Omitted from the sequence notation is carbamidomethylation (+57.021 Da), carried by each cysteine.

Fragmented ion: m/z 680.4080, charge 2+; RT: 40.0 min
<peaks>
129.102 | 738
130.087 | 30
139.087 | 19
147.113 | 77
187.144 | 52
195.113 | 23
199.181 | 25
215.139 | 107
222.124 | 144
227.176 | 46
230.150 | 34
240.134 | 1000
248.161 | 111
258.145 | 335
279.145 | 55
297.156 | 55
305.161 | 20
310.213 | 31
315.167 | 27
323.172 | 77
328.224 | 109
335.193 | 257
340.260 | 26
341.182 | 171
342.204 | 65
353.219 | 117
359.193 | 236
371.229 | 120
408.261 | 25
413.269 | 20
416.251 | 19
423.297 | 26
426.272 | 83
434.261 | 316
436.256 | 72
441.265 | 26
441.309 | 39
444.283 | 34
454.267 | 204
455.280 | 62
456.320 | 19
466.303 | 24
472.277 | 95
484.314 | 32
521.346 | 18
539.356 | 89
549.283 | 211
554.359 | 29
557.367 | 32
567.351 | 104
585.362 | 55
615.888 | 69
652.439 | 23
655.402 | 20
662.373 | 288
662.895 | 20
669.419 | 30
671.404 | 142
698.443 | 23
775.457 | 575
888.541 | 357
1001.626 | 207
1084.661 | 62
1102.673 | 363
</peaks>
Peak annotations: {"y1 +K": 147.113, "y2 +T": 248.161, "y3 +S": 335.193, "y4 +V": 434.261, "y5 +D": 549.283, "y6 +L": 662.373, "y7 +L": 775.457, "y8 +I": 888.541, "y9 +L": 1001.626, "y10 +T": 1102.673, "y11^2 +K": 615.888, "b2 +EK": 258.145, "b3 +T": 359.193, "b4 +L": 472.277, "b5 +I": 585.362, "b6 +L": 698.443, "y1-H2O": 129.102, "y1-NH3": 130.087, "y4-H2O": 416.251, "y8-NH3^2": 436.256, "y10-H2O": 1084.661, "b2-H2O": 240.134, "b3-H2O": 341.182, "b4-H2O": 454.267, "b5-H2O": 567.351, "a2": 230.150, "a4": 444.283, "a5": 557.367, "parent-H2O^2": 671.404, "TL-CO internal": 187.144, "LI-CO internal": 199.181, "TL internal": 215.139, "LI internal": 227.176, "TLI-H2O internal": 310.213, "TLI internal": 328.224, "LIL internal": 340.260, "LLD internal": 342.204, "TLIL internal": 441.309, "KTLI internal": 456.320}
Likeliest peptide: EKTLILLDVSTK
Reliability: 0.99
Calculated mass: 1358.8021 Da
Precursor mass error: -0.5 ppm
Explained intensity: 85%
Bonds covered: 11 of 11
Observed mass: 1358.801 Da

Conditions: Acquired with HCD fragmentation. The sample consists of synthetic peptides.